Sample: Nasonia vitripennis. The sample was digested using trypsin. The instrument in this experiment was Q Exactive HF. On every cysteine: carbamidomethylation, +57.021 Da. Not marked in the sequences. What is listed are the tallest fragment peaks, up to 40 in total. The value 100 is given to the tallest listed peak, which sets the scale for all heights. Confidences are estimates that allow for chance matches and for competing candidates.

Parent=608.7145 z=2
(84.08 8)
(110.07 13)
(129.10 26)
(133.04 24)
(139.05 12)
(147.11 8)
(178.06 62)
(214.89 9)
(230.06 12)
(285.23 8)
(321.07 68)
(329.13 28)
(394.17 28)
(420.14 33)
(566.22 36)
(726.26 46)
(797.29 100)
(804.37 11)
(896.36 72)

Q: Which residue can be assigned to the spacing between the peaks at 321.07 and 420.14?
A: That is a gap of 99.07, so it matches valine (V) (residue mass 99.07).

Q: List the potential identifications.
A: CCVACGDCSK
Estimated confidence: 99%
Other contenders: none found

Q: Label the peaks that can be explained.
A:
ion	m/z
y1	147.11
y3	394.17
y5	566.22
y6	726.26
y7	797.29
y8	896.36
b2	321.07
b3	420.14
y1-18	129.10
a1	133.04
K-17 immonium	84.08

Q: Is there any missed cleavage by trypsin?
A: No site was missed.

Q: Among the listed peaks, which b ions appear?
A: b2 and b3.

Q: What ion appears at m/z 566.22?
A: The annotation at m/z 566.22 is y5, which stands for the last 5 residues (GDCSK), charge 1+.